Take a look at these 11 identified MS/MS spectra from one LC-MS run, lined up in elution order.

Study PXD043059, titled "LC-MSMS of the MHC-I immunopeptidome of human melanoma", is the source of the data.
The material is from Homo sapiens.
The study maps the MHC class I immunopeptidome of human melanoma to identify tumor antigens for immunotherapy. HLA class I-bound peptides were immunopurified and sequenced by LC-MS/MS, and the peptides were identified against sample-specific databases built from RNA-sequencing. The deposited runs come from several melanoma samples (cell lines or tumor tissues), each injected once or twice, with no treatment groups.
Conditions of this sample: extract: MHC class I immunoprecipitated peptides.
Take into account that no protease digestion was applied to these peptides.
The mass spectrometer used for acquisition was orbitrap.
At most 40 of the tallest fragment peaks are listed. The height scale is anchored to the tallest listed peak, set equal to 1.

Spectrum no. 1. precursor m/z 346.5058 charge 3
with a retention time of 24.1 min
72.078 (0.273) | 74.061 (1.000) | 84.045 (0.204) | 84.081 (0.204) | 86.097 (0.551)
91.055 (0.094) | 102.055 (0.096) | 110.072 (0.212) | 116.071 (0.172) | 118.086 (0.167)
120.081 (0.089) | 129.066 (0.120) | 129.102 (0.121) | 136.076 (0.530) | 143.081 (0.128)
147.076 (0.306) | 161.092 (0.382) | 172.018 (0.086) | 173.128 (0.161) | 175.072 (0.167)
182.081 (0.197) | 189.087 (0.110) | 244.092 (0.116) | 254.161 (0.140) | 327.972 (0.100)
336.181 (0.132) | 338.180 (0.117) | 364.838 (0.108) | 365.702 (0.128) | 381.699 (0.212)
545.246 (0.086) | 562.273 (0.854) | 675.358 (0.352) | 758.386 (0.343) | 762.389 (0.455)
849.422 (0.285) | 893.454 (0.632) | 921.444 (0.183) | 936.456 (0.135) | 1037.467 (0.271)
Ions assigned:
ion	m/z
y1 +Y	182.081
y4 +SRH	562.273
y5 +I	675.358
y5++	338.180
y6 +S	762.389
y6++	381.699
y7 +S	849.422
y8 +S	936.456
b2 +TS	189.087
a1	74.061
a2	161.092
int SS-CO	147.076
int SS	175.072
Imm-L/I	86.097
Imm-H	110.072
Imm-Y	136.076
Proposed peptide: TSSSISRHY [99%]
PTMs: none
Elemental formula: C43H68N14O16
Precursor error: +1.7 ppm
Protein: Metal-response element-binding transcription factor 2 (MTF2, Q9Y483)
Position in protein: 466-474

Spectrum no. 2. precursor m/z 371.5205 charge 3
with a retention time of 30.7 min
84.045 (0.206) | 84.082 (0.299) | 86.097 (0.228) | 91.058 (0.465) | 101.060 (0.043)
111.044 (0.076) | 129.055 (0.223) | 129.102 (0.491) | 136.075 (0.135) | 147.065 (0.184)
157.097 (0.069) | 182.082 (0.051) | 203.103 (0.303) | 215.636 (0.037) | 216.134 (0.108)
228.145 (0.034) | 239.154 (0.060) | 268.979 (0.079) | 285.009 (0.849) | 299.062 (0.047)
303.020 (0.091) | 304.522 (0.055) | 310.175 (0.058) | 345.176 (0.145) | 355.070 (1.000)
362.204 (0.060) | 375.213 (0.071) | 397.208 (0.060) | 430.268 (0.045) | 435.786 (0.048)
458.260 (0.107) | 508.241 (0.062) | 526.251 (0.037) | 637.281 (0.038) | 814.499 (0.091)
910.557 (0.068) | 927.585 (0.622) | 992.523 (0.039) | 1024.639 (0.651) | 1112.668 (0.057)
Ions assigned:
ion	m/z
y1 +Y	182.082
y2 +K	310.175
y3 +S	397.208
y4 +E	526.251
b3 +KTD	345.176
b4 +I	458.260
y4-H2O	508.241
y5-H2O	637.281
a4	430.268
Imm-E-H2O	84.045
Imm-K-NH3	84.082
Imm-L/I	86.097
Imm-Y	136.075
Proposed peptide: KTDIEESKY [90%]
PTMs: none
Elemental formula: C48H77N11O19
Precursor error: -0.0 ppm
Protein: Homer protein homolog 2 (HOMER2, Q9NSB8)
Position in protein: 309-317

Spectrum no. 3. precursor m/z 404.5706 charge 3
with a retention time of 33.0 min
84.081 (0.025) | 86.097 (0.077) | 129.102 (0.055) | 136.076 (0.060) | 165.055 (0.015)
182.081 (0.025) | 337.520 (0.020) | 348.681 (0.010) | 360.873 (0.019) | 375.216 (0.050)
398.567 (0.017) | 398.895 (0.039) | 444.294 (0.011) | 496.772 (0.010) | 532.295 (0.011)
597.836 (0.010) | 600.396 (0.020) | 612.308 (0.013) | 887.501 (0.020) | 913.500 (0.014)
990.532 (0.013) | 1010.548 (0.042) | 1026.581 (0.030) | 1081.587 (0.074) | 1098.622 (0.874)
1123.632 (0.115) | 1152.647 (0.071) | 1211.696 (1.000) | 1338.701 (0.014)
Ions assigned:
ion	m/z
y4	444.294
y5 +R	600.396
y8 +ASE	887.501
b6	612.308
y9-NH3	1026.581
y10-NH3	1123.632
b10-NH3++	532.295
p-H2O+++	398.567
p-NH3+++	398.895
p	1211.696
Imm-L/I	86.097
Proposed peptide: APRASERGVRL [90%]
PTMs: none
Elemental formula: C50H90N20O15
Precursor error: +0.4 ppm
Protein: Neurabin-2 (PPP1R9B, Q96SB3)
Position in protein: 83-93

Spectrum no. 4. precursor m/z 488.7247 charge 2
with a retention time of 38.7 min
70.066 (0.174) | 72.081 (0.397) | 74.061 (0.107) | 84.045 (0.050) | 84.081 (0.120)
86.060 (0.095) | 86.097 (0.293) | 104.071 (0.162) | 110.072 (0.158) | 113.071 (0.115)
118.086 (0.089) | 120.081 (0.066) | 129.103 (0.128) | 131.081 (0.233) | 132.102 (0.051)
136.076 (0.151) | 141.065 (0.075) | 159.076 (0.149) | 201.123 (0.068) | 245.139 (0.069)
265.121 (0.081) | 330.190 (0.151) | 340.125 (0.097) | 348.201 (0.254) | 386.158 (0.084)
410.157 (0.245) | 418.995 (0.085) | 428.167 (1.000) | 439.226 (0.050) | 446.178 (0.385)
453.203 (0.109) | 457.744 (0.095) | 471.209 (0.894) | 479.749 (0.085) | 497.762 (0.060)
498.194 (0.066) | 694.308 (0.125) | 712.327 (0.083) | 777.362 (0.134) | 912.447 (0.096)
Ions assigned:
ion	m/z
y1 +V	118.086
y2 +M(ox)	265.121
b2 +GT	159.076
b5 +DSH	498.194
b7 +IT	712.327
y2-CH4SO	201.123
b2-H2O	141.065
a2	131.081
int DSH	340.125
Imm-V	72.081
Imm-T	74.061
Imm-L/I	86.097
Imm-H	110.072
Proposed peptide: GTDSHITM(ox)V [99%]
PTMs: oxidation on M8
Elemental formula: C39H65N11O16S
Precursor error: +1.7 ppm
Protein: Iron-responsive element-binding protein 2 (IREB2, P48200)
Position in protein: 278-286

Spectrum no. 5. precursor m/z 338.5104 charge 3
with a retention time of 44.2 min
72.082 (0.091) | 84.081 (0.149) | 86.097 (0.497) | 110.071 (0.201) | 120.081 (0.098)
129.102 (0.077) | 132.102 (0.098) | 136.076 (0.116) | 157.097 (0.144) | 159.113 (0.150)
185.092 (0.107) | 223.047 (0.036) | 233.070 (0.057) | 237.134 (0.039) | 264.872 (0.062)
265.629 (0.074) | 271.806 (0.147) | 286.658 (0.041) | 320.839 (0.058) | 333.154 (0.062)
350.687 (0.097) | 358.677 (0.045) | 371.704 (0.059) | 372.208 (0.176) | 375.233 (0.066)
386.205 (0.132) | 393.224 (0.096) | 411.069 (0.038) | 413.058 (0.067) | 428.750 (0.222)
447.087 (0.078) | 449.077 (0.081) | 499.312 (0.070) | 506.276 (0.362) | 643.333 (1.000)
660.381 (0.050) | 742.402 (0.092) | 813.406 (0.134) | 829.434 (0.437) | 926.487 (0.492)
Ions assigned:
ion	m/z
y1 +L	132.102
y3 +RS	375.233
y4 +M	506.276
y5 +H	643.333
y6 +V	742.402
y6++	371.704
y7 +S	829.434
y8 +P	926.487
b2 +SP	185.092
a2	157.097
int VH	237.134
Imm-V	72.082
Imm-L/I	86.097
Imm-H	110.071
Proposed peptide: SPSVHMRSL [99%]
PTMs: none
Elemental formula: C42H72N14O13S
Precursor error: -3.0 ppm
Protein: Ciliogenesis and planar polarity effector 1 (CPLANE1, Q9H799)
Position in protein: 430-438

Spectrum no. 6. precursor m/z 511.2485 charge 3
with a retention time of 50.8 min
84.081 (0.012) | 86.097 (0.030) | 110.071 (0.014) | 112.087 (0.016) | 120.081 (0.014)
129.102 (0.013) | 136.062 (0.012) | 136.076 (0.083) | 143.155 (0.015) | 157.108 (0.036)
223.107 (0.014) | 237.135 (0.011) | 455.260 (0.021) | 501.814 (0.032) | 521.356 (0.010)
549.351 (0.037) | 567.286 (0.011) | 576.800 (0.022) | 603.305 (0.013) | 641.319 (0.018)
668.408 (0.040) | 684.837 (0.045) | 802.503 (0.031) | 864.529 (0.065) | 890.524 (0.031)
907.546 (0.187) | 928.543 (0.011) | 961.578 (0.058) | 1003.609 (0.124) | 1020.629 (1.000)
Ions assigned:
ion	m/z
y4	567.286
y9++	576.800
y10++ +E	641.319
y11++ +S	684.837
a2	223.107
Imm-L/I	86.097
Imm-R-NH3	112.087
Imm-Y	136.076
Proposed peptide: YSEMRNLATQRY [90%]
PTMs: none
Elemental formula: C65H102N20O21S
Precursor error: -0.8 ppm
Protein: WASH complex subunit 4 (WASHC4, Q2M389)
Position in protein: 751-762
Probably co-isolated: RPVPVPRSL (2+), giving b5 549.351, y6 668.408, b7 802.503, y8 864.529

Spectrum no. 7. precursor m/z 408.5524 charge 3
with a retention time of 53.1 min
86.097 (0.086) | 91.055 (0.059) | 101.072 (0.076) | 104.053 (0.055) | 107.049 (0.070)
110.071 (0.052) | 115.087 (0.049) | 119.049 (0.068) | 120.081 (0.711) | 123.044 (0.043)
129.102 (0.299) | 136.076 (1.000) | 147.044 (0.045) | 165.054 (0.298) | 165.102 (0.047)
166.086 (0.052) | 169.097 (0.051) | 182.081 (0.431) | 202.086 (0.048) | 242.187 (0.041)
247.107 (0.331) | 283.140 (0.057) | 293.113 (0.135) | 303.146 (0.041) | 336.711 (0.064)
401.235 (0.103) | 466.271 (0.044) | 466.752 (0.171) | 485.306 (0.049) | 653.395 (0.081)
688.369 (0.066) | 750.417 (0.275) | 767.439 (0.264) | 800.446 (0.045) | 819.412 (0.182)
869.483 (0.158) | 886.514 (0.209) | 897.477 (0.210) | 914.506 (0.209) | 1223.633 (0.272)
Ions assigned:
ion	m/z
y1 +Y	182.081
b2 +KL	242.187
b4 +KD	485.306
b6 +PA	653.395
b7 +N	767.439
b8 +F	914.506
y2-NH3	293.113
b7-NH3	750.417
b8-NH3	897.477
a8	886.514
p	1223.633
int PA	169.097
int PAN	283.140
Imm-L/I	86.097
Imm-Q	101.072
Imm-F	120.081
Imm-Y	136.076
Proposed peptide: KLKDPANFQY [99%]
PTMs: none
Elemental formula: C57H86N14O16
Precursor error: +0.6 ppm
Protein: NAD(P)H dehydrogenase [quinone] 1 (NQO1, P15559)
Position in protein: 59-68

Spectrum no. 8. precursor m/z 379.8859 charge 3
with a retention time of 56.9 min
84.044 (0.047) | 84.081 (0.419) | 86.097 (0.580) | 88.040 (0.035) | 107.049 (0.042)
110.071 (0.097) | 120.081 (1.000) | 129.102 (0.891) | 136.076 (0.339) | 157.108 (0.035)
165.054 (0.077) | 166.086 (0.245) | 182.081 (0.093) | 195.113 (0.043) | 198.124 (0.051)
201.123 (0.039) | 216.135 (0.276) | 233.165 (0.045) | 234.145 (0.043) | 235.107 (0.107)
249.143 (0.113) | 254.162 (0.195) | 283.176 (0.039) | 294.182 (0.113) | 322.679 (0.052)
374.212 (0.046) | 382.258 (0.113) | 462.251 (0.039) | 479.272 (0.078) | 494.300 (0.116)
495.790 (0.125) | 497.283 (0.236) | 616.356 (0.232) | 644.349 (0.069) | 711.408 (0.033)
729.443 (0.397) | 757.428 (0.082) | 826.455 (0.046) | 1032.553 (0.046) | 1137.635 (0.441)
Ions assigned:
ion	m/z
y1 +F	166.086
y2 +K	294.182
y4 +LS	494.300
b2 +RP	254.162
b3 +K	382.258
b4 +D	497.283
b4++	249.143
b5 +F	644.349
b5++	322.679
b6 +L	757.428
b4-H2O	479.272
b7-H2O	826.455
a5	616.356
a6	729.443
p-NH3+++	374.212
p	1137.635
int SK-H2O	198.124
int LS	201.123
int SK	216.135
Imm-K-NH3	84.081
Imm-L/I	86.097
Imm-D	88.040
Imm-F	120.081
Proposed peptide: RPKDFLSKF [99%]
PTMs: none
Elemental formula: C54H84N14O13
Precursor error: +1.4 ppm
Protein: NADH dehydrogenase [ubiquinone] 1 alpha subcomplex subunit 6 (NDUFA6, P56556)
Position in protein: 114-122

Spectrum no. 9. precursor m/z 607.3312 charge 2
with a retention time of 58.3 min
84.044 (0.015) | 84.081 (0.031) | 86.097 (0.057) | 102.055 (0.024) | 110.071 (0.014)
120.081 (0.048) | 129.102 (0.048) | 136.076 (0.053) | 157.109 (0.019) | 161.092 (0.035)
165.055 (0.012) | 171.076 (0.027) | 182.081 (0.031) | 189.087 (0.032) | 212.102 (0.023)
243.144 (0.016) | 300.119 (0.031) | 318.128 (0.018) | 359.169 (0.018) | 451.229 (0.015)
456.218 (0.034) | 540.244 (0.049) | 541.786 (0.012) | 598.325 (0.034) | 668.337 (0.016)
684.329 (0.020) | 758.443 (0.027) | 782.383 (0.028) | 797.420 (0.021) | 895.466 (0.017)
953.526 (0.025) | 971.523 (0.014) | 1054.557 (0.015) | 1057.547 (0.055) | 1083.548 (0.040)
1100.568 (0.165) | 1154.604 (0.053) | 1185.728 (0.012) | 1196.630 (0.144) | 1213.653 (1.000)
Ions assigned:
ion	m/z
y6	758.443
y9 +PSD	1057.547
b4	456.218
b6 +EV	684.329
b7 +I	797.420
b8 +R	953.526
b9++ +E	541.786
p-H2O++	598.325
p	1213.653
Imm-E-H2O	84.044
Imm-L/I	86.097
Imm-E	102.055
Proposed peptide: RPSDEVIREL [90%]
PTMs: none
Elemental formula: C51H88N16O18
Precursor error: +1.3 ppm
Protein: Inositol-tetrakisphosphate 1-kinase (ITPK1, Q13572)
Position in protein: 256-265

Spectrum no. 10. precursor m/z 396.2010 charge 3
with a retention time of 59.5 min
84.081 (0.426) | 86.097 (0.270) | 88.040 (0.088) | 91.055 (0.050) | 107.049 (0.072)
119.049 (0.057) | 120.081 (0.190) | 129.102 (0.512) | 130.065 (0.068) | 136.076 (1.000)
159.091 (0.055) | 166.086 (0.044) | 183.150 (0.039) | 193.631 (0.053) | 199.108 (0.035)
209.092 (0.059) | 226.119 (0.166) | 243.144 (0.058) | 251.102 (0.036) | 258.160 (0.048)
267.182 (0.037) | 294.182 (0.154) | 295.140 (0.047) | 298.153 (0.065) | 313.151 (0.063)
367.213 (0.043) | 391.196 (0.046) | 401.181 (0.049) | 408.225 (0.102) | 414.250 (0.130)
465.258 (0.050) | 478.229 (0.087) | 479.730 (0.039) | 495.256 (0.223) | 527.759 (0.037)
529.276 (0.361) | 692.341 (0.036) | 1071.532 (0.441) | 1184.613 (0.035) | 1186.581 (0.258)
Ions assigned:
ion	m/z
y1 +F	166.086
y2 +K	294.182
y3 +N	408.225
y4 +S	495.256
b3 +KWV	414.250
b4 +D	529.276
b5 +Y	692.341
y3-NH3	391.196
y4-NH3	478.229
b2-NH3	298.153
int NK	243.144
int YS	251.102
int WVD	401.181
Imm-K-NH3	84.081
Imm-D	88.040
Imm-F	120.081
Imm-Y	136.076
Imm-W	159.091
Proposed peptide: KWVDYSNKF [99%]
PTMs: none
Elemental formula: C57H79N13O15
Precursor error: -0.6 ppm
Protein: Serine/threonine-protein kinase PLK3 (PLK3, Q9H4B4)
Position in protein: 466-474

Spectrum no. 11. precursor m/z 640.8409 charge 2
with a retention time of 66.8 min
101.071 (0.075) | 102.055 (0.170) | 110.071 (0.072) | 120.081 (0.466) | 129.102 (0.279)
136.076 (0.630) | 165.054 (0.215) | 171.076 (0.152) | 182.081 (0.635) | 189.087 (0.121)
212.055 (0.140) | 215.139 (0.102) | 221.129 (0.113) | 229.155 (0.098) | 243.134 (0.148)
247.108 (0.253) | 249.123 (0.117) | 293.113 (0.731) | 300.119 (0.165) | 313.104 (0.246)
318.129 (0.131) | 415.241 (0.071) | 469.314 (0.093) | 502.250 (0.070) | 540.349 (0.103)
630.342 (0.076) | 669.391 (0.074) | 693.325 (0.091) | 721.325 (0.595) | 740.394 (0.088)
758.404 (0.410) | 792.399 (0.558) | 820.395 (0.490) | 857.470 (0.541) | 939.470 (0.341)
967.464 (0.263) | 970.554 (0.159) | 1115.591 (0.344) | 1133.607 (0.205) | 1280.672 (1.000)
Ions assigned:
ion	m/z
y1 +Y	182.081
b2 +ST	189.087
b3 +E	318.129
b5 +LA	502.250
b6 +K	630.342
b7 +Q	758.404
b8 +V	857.470
b9 +I	970.554
y2-H2O	293.113
b2-H2O	171.076
b3-H2O	300.119
b7-H2O	740.394
p	1280.672
int KQVI	469.314
Imm-Q	101.071
Imm-E	102.055
Imm-Y	136.076
Proposed peptide: STELAKQVIEY [99%]
PTMs: none
Elemental formula: C57H93N13O20
Precursor error: +1.0 ppm
Protein: 26S proteasome non-ATPase regulatory subunit 8 (PSMD8, P48556)
Position in protein: 332-342